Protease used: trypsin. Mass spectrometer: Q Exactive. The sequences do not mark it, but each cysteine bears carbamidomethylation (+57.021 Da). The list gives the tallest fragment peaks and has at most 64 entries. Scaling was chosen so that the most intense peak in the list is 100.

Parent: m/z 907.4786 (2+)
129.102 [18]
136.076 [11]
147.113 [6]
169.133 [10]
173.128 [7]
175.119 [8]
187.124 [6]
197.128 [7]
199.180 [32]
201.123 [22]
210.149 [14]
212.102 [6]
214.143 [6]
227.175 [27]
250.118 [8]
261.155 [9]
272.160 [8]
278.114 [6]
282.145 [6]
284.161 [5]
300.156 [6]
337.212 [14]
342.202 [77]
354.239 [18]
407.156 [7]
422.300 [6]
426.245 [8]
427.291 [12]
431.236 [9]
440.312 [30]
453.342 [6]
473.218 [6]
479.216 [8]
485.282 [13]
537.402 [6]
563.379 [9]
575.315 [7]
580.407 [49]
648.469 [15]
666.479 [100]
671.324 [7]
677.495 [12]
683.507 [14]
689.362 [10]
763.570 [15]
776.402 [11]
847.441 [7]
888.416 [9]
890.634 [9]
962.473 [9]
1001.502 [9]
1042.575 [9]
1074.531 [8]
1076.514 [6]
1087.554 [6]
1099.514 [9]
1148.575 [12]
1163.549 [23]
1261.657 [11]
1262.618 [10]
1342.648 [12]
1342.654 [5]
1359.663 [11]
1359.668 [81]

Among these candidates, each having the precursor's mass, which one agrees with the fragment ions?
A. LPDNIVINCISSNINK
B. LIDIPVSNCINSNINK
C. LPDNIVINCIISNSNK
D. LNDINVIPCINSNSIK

Answer: B (LIDIPVSNCINSNINK). Matching b and y ions: 4 for A, 11 for B, 3 for C and 1 for D.

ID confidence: near certain
Fragment ions: y12 (1359.668); b3 (342.202); a2 (199.180); b2 (227.175); y10 (1163.549); y1-H2O (129.102); y12-NH3 (1342.648); y6 (689.362); y11 (1262.618); y2 (261.155); y8 (962.473); y5 (575.315); y9 (1076.514); y1 (147.113); internal PVS (284.161)